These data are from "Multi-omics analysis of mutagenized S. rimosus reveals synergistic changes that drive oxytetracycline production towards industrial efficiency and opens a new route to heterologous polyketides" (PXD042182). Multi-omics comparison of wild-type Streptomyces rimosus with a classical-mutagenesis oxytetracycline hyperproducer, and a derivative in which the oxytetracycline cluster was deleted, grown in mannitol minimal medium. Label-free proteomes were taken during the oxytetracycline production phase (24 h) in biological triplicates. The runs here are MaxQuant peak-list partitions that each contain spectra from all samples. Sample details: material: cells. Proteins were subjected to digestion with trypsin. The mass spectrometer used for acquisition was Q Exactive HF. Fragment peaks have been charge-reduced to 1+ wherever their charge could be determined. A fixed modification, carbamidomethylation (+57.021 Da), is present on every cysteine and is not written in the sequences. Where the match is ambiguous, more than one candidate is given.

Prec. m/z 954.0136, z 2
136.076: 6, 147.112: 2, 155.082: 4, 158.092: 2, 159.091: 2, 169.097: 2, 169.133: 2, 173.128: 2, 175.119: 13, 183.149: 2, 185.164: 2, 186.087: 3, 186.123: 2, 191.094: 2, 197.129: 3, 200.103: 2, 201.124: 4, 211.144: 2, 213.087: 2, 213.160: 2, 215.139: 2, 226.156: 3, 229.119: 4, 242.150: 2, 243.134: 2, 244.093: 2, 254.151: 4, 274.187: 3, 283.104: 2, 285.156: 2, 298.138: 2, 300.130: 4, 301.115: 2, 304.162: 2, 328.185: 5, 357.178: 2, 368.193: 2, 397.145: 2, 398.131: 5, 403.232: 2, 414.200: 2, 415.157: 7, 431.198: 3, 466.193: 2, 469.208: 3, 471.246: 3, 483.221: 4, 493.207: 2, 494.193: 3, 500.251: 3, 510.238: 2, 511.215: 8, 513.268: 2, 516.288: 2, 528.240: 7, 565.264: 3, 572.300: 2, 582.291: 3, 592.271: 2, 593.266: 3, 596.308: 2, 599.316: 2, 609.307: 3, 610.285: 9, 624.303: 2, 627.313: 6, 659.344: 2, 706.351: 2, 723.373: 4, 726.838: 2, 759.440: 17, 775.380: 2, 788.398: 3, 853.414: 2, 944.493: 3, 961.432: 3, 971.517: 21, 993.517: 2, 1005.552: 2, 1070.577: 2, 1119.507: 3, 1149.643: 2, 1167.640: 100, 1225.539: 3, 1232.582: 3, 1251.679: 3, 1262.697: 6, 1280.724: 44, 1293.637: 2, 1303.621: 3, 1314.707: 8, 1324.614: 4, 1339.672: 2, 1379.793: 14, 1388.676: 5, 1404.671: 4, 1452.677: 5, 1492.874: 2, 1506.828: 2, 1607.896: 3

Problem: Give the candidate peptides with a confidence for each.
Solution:
#1 NGQDLVLPVPDGTVVLDR (0.99)

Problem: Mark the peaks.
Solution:
| m/z | ion |
|---|---|
| 175.119 | y1 |
| 403.232 | y3 |
| 759.440 | y7 |
| 971.517 | y9 |
| 1070.577 | y10 |
| 1167.640 | y11 |
| 1280.724 | y12 |
| 1379.793 | y13 |
| 1492.874 | y14 |
| 1607.896 | y15 |
| 300.130 | b3 |
| 415.157 | b4 |
| 528.240 | b5 |
| 627.313 | b6 |
| 158.092 | y1-NH3 |
| 1149.643 | y11-H2O |
| 1262.697 | y12-H2O |
| 283.104 | b3-NH3 |
| 397.145 | b4-H2O |
| 398.131 | b4-NH3 |
| 510.238 | b5-H2O |
| 511.215 | b5-NH3 |
| 609.307 | b6-H2O |
| 610.285 | b6-NH3 |
| 723.373 | b7-NH3 |
| 500.251 | a5 |
| 599.316 | a6 |
| 169.133 | internal-PV-CO |
| 173.128 | internal-TV-CO |
| 183.149 | internal-LP-CO |
| 185.164 | internal-LV-CO |
| 186.087 | internal-GQ |
| 197.129 | internal-PV |
| 201.124 | internal-TV |
| 211.144 | internal-LP |
| 213.087 | internal-PD |
| 213.160 | internal-LV |
| 229.119 | internal-DL |
| 244.093 | internal-QD |
| 301.115 | internal-GQD |
| 328.185 | internal-DLV |
| 357.178 | internal-QDL |
| 414.200 | internal-GQDL |

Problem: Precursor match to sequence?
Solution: A theoretical m/z of 954.0153 puts the error at -1.8 ppm.

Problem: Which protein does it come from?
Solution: GTPase Obg (obg, A0ABY3Z694), residues 83 to 100.

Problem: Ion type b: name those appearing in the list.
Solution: b3, b4, b5 and b6.